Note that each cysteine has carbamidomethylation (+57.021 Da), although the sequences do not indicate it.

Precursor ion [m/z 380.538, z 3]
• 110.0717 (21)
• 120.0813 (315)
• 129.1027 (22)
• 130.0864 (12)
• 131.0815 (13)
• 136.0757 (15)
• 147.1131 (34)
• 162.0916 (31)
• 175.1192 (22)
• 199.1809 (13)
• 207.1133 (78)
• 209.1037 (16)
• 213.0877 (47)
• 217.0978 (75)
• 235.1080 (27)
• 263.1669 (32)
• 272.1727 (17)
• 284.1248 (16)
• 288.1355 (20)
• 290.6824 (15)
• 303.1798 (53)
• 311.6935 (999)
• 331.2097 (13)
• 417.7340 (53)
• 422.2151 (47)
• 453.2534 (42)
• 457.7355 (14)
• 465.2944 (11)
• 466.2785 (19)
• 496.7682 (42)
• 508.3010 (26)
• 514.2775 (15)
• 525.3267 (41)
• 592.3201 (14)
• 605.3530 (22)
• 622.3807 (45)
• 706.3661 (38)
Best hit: FSAPDPPRPR (confidence 99%)
Formula: C51H78N16O14; Explained intensity: 84%; Backbone bonds with an ion: 7 of 9; Source protein: Smoothelin-like protein 2 (SMTNL2, Q2TAL5); Location: 175-184; Neutral mass: 1138.592 Da
Annotation:
ion	m/z
y1	175.1192
y2	272.1727
y4	525.3267
y4^2	263.1669
y5	622.3807
y5^2	311.6935
y7^2	417.7340
y8^2	453.2534
y9^2	496.7682
b2	235.1080
y4-17	508.3010
y5-17	605.3530
y5-17^2	303.1798
b2-18	217.0978
b3-18	288.1355
a2	207.1133
int. PD	213.0877
int. APD	284.1248
F immonium	120.0813

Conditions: Sample source (organism): Homo sapiens. Spectra were acquired by HCD fragmentation.